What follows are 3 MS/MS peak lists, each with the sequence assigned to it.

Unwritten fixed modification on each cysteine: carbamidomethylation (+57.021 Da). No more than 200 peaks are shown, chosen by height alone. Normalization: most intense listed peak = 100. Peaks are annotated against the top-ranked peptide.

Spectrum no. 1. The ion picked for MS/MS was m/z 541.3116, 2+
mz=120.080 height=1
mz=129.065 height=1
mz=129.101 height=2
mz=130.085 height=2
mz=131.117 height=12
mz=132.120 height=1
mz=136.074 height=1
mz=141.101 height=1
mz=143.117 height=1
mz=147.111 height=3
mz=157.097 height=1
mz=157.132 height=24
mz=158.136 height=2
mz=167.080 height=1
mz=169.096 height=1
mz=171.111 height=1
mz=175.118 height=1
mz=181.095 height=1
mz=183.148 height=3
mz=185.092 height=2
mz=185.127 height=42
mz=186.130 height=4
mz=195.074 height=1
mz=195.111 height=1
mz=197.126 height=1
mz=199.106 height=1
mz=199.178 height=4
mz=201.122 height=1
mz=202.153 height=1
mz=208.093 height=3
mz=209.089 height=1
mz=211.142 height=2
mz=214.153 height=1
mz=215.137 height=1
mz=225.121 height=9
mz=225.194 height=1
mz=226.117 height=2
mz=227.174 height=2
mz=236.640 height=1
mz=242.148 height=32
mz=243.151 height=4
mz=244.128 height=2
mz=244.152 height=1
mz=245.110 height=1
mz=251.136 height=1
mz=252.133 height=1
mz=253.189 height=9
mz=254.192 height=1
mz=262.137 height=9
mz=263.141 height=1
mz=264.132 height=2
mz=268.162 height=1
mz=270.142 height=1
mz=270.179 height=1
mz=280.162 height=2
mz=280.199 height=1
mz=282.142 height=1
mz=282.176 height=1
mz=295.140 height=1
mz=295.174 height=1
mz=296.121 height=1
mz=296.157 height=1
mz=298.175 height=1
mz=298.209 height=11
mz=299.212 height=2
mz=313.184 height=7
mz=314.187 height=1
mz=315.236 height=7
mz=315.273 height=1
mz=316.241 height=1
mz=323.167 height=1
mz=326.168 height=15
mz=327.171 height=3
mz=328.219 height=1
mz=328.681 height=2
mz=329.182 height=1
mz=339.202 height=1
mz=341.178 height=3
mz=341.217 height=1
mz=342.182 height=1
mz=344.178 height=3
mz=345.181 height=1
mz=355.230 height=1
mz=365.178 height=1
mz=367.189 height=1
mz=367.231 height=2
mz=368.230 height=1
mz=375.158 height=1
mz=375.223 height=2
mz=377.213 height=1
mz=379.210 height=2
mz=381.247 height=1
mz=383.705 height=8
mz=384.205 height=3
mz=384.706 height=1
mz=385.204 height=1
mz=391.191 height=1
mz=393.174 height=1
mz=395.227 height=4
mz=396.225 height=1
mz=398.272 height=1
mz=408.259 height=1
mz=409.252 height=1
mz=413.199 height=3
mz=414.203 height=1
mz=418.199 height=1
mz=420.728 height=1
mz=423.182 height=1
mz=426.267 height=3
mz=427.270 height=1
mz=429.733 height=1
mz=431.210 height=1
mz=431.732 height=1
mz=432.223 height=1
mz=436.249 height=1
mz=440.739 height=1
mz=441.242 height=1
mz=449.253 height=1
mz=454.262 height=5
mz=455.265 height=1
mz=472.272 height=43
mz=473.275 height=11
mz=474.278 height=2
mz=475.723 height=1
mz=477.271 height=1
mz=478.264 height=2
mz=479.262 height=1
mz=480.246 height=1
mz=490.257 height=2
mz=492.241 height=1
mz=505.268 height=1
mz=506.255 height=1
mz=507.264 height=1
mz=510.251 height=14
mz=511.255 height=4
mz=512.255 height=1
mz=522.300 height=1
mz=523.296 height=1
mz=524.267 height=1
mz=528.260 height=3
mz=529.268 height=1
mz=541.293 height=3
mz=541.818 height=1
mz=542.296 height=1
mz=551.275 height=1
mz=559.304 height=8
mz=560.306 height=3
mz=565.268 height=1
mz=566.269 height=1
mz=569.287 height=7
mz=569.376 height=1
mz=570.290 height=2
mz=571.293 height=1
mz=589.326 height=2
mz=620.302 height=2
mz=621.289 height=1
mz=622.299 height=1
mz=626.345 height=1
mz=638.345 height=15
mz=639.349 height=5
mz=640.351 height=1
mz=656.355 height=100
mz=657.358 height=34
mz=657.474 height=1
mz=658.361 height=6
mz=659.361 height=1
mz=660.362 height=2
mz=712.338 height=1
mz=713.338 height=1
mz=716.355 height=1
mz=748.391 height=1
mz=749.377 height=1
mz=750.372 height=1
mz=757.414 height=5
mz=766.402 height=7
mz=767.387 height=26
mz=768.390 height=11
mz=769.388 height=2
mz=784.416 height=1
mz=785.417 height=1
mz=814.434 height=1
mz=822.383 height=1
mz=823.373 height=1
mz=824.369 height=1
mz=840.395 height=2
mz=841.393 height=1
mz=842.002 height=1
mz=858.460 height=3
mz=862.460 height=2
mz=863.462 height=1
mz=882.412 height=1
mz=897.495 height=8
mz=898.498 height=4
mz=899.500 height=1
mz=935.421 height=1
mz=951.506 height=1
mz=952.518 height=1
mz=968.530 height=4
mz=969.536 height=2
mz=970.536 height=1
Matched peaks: 147.111 (y(1) +K); 262.137 (y(2) +D); 375.223 (y(3) +L); 472.272 (y(4) +P); 559.304 (y(5) +S); 656.355 (y(6) +P); 328.681 (y(6) 2+); 784.416 (y(7) +Q); 897.495 (y(8) +L); 449.253 (y(8) 2+); 968.530 (y(9) +A); 185.127 (b(2) +LA); 298.209 (b(3) +L); 426.267 (b(4) +Q); 129.101 (y(1)-H2O); 130.085 (y(1)-NH3); 244.128 (y(2)-H2O); 245.110 (y(2)-NH3); 454.262 (y(4)-H2O); 638.345 (y(6)-H2O); 766.402 (y(7)-H2O); 767.387 (y(7)-NH3); 383.705 (y(7)-H2O 2+); 440.739 (y(8)-NH3 2+); 951.506 (y(9)-NH3); 280.199 (b(3)-H2O); 408.259 (b(4)-H2O); 157.132 (a(2)); 398.272 (a(4)); 157.097 (internal PS-CO); 167.080 (internal PS-H2O); 183.148 (internal PL-CO); 185.092 (internal PS); 211.142 (internal PL); 214.153 (internal LQ-CO); 226.117 (internal QP); 242.148 (internal LQ); 264.132 (internal PSP-H2O); 280.162 (internal SPL-H2O); 282.142 (internal PSP); 298.175 (internal SPL); 313.184 (internal ALQ); 326.168 (internal PLD); 339.202 (internal LQP); 395.227 (internal PSPL); 413.199 (internal SPLD); 510.251 (internal PSPLD); 158.136 (a(2) isotope); 186.130 (b(2) isotope); 243.151 (internal LQ isotope); 244.152 (internal LQ 2nd isotope); 263.141 (y(2) isotope); 299.212 (b(3) isotope); 314.187 (internal ALQ isotope); 327.171 (internal PLD isotope); 329.182 (y(6) 2+ isotope); 384.205 (y(7)-H2O 2+ isotope); 384.706 (y(7)-H2O 2+ 2nd isotope); 385.204 (y(7)-H2O 2+ 3rd isotope); 414.203 (internal SPLD isotope); 427.270 (b(4) isotope); 441.242 (y(8)-NH3 2+ isotope); 455.265 (y(4)-H2O isotope); 473.275 (y(4) isotope); 474.278 (y(4) 2nd isotope); 511.255 (internal PSPLD isotope); 512.255 (internal PSPLD 2nd isotope); 560.306 (y(5) isotope); 639.349 (y(6)-H2O isotope); 640.351 (y(6)-H2O 2nd isotope); 657.358 (y(6) isotope); 658.361 (y(6) 2nd isotope); 659.361 (y(6) 3rd isotope); 768.390 (y(7)-NH3 isotope); 769.388 (y(7)-NH3 2nd isotope); 785.417 (y(7) isotope); 898.498 (y(8) isotope); 899.500 (y(8) 2nd isotope); 952.518 (y(9)-NH3 isotope); 969.536 (y(9) isotope); 970.536 (y(9) 2nd isotope)
Proposed peptide: LALQPSPLDK
P(correct): 99%
PTMs: none
Theoretical neutral mass: 1080.6179 Da
Protein match: Heat shock transcription factor, Y-linked (HSFY1, Q96LI6)
Taxon: Homo sapiens
Neutral mass: 1080.609 Da

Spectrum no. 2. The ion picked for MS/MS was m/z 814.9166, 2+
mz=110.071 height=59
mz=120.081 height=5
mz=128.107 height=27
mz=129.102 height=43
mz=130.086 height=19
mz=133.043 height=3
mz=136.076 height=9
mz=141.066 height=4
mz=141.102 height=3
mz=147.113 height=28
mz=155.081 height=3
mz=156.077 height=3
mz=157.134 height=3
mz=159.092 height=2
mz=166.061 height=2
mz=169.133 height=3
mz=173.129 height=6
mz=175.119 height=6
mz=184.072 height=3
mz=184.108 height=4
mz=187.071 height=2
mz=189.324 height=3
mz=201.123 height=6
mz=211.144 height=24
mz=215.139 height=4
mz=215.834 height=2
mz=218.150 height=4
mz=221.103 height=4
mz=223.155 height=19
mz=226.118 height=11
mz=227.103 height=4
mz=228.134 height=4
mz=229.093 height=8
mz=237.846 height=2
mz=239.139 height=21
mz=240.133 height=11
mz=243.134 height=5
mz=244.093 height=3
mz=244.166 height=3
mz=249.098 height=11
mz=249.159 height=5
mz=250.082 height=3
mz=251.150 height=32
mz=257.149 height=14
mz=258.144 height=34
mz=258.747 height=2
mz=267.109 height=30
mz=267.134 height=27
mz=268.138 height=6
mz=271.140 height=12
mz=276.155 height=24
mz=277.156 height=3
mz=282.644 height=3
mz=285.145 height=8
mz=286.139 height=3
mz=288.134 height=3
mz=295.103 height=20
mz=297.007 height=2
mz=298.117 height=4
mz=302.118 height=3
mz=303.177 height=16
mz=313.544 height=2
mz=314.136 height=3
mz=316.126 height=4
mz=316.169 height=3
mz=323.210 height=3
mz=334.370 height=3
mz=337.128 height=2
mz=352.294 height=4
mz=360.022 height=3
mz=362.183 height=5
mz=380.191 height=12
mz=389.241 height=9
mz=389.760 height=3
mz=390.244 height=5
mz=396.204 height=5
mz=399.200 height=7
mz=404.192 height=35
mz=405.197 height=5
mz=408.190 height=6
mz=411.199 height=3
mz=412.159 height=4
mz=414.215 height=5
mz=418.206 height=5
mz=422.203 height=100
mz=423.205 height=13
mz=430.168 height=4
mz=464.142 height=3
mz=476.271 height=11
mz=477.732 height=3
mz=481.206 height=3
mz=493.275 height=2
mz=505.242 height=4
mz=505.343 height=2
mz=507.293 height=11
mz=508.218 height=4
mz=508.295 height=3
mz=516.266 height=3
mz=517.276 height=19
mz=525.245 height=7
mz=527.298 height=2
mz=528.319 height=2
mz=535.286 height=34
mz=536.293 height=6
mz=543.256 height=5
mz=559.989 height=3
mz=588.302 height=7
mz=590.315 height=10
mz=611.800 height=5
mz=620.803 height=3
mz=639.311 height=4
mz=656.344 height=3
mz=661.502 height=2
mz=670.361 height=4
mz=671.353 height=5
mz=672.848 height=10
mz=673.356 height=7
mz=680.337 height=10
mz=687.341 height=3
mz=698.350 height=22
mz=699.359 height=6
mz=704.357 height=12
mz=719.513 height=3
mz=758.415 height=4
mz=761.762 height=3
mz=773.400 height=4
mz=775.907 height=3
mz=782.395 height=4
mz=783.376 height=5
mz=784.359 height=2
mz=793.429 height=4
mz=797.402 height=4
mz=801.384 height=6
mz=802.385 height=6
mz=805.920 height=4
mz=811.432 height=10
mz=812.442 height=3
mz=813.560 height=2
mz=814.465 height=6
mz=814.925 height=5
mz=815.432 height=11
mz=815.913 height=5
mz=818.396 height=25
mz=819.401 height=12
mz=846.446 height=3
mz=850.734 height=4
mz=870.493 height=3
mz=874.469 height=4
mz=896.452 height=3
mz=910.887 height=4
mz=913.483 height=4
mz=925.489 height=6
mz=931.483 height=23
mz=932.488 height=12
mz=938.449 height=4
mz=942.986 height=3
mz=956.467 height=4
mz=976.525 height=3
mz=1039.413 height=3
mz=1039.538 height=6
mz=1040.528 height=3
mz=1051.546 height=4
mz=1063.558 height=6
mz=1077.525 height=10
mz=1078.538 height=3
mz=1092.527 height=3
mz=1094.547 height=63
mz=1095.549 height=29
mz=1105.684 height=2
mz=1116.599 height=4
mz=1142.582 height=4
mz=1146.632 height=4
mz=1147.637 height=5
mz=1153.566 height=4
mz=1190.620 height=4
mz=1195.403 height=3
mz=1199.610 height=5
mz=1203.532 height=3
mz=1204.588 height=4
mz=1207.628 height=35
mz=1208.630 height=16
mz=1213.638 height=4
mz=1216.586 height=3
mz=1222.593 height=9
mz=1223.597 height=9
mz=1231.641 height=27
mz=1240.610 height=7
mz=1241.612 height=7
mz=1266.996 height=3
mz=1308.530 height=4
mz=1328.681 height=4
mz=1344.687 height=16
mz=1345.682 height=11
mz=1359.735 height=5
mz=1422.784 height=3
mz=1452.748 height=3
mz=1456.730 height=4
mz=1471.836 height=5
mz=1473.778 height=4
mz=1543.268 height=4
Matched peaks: 147.113 (y(1) +K); 276.155 (y(2) +E); 389.241 (y(3) +I); 476.271 (y(4) +S); 590.315 (y(5) +N); 704.357 (y(6) +N); 818.396 (y(7) +N); 931.483 (y(8) +L); 1094.547 (y(9) +Y); 1207.628 (y(10) +L); 1344.687 (y(11) +H); 672.848 (y(11) 2+); 285.145 (b(2) +(ac)-LE); 422.203 (b(3) +H); 535.286 (b(4) +L); 698.350 (b(5) +Y); 811.432 (b(6) +L); 1153.566 (b(9) +NNN); 620.803 (b(10) 2+ +S); 129.102 (y(1)-H2O); 130.086 (y(1)-NH3); 258.144 (y(2)-H2O); 1077.525 (y(9)-NH3); 267.134 (b(2)-H2O); 404.192 (b(3)-H2O); 517.276 (b(4)-H2O); 680.337 (b(5)-H2O); 793.429 (b(6)-H2O); 1222.593 (b(10)-H2O); 611.800 (b(10)-H2O 2+); 128.107 (a(1)); 257.149 (a(2)); 507.293 (a(4)); 173.129 (internal SI-CO); 201.123 (internal SI); 215.139 (internal IE-CO); 223.155 (internal HL-CO); 228.134 (internal LN); 229.093 (internal NN); 243.134 (internal IE); 249.098 (internal EH-H2O); 249.159 (internal LY-CO); 251.150 (internal HL); 267.109 (internal EH); 277.156 (internal LY); 298.117 (internal NNS-H2O); 316.126 (internal NNS); 362.183 (internal EHL-H2O); 380.191 (internal EHL); 414.215 (internal HLY); 430.168 (internal NNNS); 505.242 (internal YLNN); 527.298 (internal HLYL); 543.256 (internal EHLY); 110.071 (imm. H); 136.076 (imm. Y); 268.138 (b(2)-H2O isotope); 390.244 (y(3) isotope); 405.197 (b(3)-H2O isotope); 423.205 (b(3) isotope); 508.295 (a(4) isotope); 536.293 (b(4) isotope); 699.359 (b(5) isotope); 812.442 (b(6) isotope); 819.401 (y(7) isotope); 932.488 (y(8) isotope); 1095.549 (y(9) isotope); 1208.630 (y(10) isotope); 1223.597 (b(10)-H2O isotope); 1345.682 (y(11) isotope)
Proposed peptide: (ac)-LEHLYLNNNSIEK
P(correct): 99%
PTMs: acetylation on the N-terminus
Theoretical neutral mass: 1627.8206 Da
Protein match: Prolargin (PRELP, P51888)
Taxon: Homo sapiens
Neutral mass: 1627.819 Da

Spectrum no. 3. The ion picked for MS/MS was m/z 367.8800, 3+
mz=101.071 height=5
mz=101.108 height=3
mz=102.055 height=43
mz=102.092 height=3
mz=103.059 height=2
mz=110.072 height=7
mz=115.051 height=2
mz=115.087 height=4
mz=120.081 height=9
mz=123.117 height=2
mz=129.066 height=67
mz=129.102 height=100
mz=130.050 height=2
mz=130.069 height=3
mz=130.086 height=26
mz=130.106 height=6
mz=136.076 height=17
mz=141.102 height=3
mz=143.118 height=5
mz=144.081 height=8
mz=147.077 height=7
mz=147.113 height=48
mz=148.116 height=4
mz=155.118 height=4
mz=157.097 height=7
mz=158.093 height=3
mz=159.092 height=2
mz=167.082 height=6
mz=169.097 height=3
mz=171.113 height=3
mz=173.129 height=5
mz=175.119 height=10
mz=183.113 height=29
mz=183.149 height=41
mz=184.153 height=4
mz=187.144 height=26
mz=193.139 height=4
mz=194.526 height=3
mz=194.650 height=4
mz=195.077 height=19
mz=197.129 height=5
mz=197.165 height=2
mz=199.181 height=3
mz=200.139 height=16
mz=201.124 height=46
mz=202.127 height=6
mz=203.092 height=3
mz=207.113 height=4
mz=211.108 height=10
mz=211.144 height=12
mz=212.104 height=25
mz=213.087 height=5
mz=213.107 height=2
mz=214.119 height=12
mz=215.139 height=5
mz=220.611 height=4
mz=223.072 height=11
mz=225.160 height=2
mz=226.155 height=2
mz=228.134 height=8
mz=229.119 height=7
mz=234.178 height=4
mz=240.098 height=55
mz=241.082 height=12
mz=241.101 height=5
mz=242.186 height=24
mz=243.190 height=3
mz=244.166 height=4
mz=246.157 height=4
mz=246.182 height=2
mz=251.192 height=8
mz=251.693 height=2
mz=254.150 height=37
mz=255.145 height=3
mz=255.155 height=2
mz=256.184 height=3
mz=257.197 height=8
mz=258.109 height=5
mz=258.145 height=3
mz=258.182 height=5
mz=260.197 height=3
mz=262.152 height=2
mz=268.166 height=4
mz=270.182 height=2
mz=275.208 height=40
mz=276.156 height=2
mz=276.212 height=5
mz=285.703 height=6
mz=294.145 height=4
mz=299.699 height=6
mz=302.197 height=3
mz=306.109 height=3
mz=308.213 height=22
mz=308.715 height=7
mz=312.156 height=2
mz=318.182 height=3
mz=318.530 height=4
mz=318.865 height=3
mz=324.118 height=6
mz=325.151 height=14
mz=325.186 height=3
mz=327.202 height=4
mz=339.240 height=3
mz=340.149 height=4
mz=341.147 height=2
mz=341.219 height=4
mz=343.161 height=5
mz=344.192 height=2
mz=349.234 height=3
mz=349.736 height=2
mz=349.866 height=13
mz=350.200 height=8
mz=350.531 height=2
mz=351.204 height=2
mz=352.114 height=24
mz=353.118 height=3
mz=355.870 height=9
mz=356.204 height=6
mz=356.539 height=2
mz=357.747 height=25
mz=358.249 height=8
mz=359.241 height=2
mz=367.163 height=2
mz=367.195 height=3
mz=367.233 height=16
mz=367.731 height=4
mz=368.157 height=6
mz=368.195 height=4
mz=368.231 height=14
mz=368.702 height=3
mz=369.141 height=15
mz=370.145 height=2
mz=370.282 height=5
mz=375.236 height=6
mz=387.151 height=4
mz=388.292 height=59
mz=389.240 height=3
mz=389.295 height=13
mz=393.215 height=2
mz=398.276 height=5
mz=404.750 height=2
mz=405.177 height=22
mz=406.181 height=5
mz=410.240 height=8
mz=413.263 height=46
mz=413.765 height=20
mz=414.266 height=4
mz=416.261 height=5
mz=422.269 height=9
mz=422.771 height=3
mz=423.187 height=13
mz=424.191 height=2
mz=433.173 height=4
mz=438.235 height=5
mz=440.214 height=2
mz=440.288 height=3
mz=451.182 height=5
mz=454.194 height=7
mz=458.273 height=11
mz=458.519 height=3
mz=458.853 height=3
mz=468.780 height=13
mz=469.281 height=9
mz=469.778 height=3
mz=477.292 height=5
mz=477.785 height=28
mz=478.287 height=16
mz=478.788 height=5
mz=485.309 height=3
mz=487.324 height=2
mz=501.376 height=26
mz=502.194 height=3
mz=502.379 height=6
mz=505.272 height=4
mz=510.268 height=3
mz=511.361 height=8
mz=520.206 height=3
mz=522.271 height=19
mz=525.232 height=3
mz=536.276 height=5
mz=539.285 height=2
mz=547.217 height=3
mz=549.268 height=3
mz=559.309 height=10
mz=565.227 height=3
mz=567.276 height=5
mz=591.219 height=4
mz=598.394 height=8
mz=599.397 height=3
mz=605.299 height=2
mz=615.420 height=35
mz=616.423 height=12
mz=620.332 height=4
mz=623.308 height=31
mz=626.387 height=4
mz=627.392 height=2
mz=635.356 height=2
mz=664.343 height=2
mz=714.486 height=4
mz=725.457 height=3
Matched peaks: 147.113 (y(1) +K); 275.208 (y(2) +K); 388.292 (y(3) +L); 194.650 (y(3) 2+); 501.376 (y(4) +I); 251.192 (y(4) 2+); 615.420 (y(5) +N); 308.213 (y(5) 2+); 714.486 (y(6) +V); 357.747 (y(6) 2+); 422.269 (y(7) 2+ +E); 258.109 (b(2) +EQ); 387.151 (b(3) +E); 129.102 (y(1)-H2O); 130.086 (y(1)-NH3); 257.197 (y(2)-H2O); 258.182 (y(2)-NH3); 370.282 (y(3)-H2O); 598.394 (y(5)-NH3); 299.699 (y(5)-NH3 2+); 349.234 (y(6)-NH3 2+); 413.263 (y(7)-H2O 2+); 477.292 (y(8)-H2O 2+); 477.785 (y(8)-NH3 2+); 240.098 (b(2)-H2O); 241.082 (b(2)-NH3); 102.055 (a(1)); 325.151 (internal EVN-H2O); 327.202 (internal VNI); 341.219 (internal NIL); 343.161 (internal EVN); 440.288 (internal VNIL); 101.071 (imm. Q); 101.108 (imm. K); 103.059 (a(1) isotope); 148.116 (y(1) isotope); 241.101 (b(2)-H2O isotope); 251.693 (y(4) 2+ isotope); 276.212 (y(2) isotope); 308.715 (y(5) 2+ isotope); 349.736 (y(6)-NH3 2+ isotope); 358.249 (y(6) 2+ isotope); 389.295 (y(3) isotope); 413.765 (y(7)-H2O 2+ isotope); 414.266 (y(7)-H2O 2+ 2nd isotope); 422.771 (y(7) 2+ isotope); 478.287 (y(8)-NH3 2+ isotope); 478.788 (y(8)-NH3 2+ 2nd isotope); 502.379 (y(4) isotope); 599.397 (y(5)-NH3 isotope); 616.423 (y(5) isotope)
Proposed peptide: EQEVNILKK via the M+1 peak
P(correct): 90%
PTMs: none
Theoretical neutral mass: 1099.6237 Da
Protein match: Myosin-9 (MYH9, P35579)
Taxon: Homo sapiens
Neutral mass: 1100.618 Da (M+1 peak)

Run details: The sample originates from Homo sapiens. The protease here was trypsin. Note that fragmentation was by HCD.